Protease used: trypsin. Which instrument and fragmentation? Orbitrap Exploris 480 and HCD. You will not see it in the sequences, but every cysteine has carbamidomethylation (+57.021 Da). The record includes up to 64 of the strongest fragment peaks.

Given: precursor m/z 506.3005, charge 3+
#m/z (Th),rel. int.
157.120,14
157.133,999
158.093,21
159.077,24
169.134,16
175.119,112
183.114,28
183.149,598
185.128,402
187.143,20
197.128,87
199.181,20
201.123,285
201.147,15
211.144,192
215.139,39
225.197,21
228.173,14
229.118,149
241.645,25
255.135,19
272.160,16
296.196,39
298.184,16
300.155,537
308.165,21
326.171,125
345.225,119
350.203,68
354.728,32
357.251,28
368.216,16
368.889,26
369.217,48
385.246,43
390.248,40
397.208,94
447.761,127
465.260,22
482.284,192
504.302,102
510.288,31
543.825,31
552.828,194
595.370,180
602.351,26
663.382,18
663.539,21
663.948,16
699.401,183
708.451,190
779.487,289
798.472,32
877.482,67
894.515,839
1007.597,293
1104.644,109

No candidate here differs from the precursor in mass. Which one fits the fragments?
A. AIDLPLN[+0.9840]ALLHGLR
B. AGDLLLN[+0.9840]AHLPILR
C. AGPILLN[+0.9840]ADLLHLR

AIDLPLN[+0.9840]ALLHGLR, candidate A.

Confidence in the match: high, 99%
What each peak is: 157.133 (a(2)), 158.093 (y(1)-NH3), 175.119 (y(1)), 183.149 (int. LP-CO), 185.128 (b(2)), 201.123 (int. ID-CO), 211.144 (int. LP), 229.118 (int. ID), 241.645 (y(4)^2), 272.160 (a(3)), 298.184 (y(5)^2), 300.155 (b(3)), 326.171 (int. DLP), 345.225 (y(3)), 354.728 (y(6)^2), 390.248 (y(7)^2), 397.208 (int. PLN[+0.9840]A), 447.761 (y(8)^2), 465.260 (y(4)-NH3), 482.284 (y(4)), 504.302 (y(9)^2), 510.288 (b(5)), 552.828 (y(10)^2), 595.370 (y(5)), 663.382 (b(13)-NH3^2), 708.451 (y(6)), 779.487 (y(7)), 877.482 (y(8)-NH3), 894.515 (y(8)), 1007.597 (y(9)), 1104.644 (y(10))